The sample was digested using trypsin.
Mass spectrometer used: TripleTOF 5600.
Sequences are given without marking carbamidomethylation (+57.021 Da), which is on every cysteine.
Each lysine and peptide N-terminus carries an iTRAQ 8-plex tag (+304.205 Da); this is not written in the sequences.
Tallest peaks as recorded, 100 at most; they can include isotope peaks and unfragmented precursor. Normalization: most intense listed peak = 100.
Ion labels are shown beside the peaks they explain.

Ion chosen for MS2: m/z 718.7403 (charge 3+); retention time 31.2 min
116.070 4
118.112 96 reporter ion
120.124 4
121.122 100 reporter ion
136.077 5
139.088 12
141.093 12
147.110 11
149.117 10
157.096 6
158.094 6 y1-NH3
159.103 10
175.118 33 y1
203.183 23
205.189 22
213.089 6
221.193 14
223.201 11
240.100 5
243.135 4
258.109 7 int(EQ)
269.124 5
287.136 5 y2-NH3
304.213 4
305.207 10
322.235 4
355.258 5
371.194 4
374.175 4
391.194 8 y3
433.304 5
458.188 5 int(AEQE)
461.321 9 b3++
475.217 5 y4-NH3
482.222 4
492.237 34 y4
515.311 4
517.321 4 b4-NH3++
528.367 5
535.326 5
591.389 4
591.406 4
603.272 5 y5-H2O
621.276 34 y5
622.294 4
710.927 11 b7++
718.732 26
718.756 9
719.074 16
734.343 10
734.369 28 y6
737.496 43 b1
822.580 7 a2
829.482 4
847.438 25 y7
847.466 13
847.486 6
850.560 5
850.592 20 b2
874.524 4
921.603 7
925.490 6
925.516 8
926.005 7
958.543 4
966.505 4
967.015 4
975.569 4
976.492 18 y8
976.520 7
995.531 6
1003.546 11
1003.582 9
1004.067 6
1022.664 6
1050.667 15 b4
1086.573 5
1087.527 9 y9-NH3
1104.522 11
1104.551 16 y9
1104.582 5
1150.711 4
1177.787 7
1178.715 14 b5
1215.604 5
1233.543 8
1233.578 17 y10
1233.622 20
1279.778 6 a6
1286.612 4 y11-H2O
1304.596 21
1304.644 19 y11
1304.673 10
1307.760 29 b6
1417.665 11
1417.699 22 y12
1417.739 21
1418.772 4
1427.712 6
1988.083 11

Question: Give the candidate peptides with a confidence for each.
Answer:
1. KLAEQELIETSER (99%)

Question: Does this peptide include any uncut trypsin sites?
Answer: The peptide has 1, after K1.